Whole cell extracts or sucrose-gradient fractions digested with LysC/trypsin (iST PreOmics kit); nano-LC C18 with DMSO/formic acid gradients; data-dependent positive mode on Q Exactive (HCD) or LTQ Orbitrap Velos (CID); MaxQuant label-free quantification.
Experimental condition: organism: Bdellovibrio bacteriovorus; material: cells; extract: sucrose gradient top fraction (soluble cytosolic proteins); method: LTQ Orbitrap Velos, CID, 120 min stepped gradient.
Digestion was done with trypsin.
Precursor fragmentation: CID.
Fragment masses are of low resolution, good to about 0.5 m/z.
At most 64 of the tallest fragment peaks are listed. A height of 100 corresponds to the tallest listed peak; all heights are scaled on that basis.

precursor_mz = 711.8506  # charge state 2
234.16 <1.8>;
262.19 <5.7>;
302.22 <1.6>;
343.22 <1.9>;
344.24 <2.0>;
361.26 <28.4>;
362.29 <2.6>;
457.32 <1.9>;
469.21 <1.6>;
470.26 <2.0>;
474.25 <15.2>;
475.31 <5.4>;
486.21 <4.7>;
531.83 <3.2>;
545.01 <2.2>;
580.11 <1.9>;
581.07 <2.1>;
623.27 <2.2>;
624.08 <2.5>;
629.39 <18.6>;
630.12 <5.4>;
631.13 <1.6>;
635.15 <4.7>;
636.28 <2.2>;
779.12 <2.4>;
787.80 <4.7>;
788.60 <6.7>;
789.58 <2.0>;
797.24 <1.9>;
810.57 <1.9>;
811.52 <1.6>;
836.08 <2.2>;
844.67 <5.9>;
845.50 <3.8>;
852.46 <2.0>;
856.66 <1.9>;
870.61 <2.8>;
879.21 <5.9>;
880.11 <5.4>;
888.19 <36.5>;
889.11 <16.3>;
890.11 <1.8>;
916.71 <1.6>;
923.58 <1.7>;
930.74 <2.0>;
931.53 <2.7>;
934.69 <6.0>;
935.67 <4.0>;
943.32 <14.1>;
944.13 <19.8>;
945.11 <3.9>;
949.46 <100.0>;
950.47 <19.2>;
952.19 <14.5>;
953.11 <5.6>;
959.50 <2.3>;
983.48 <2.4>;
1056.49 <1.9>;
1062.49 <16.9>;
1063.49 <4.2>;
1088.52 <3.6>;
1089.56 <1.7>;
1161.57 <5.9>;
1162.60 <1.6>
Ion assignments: 852.46 = y8, 949.46 = y9, 1062.49 = y10, 531.83 = y10++, 1161.57 = y11, 262.19 = b2, 361.26 = b3, 474.25 = b4, 931.53 = y9-H2O, 343.22 = b3-H2O, 344.24 = b3-NH3, 457.32 = b4-NH3, 234.16 = a2, 362.29 = b3 13C, 950.47 = y9 13C, 1063.49 = y10 13C, 1162.60 = y11 13C
First choice: NFVIPSESM(+15.99)TPGK
How sure: probable
Calculated mass: 1421.6861 Da
Precursor mass error: +0.4 ppm
Matched intensity: 47%
Bonds covered: 4 of 12
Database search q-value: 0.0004
Protein match: Short-chain dehydrogenase (B9G79_03725, A0A1Z3N5I8)
Residues: 199-211
Species: Bdellovibrio bacteriovorus
Precursor neutral mass: 1421.687 Da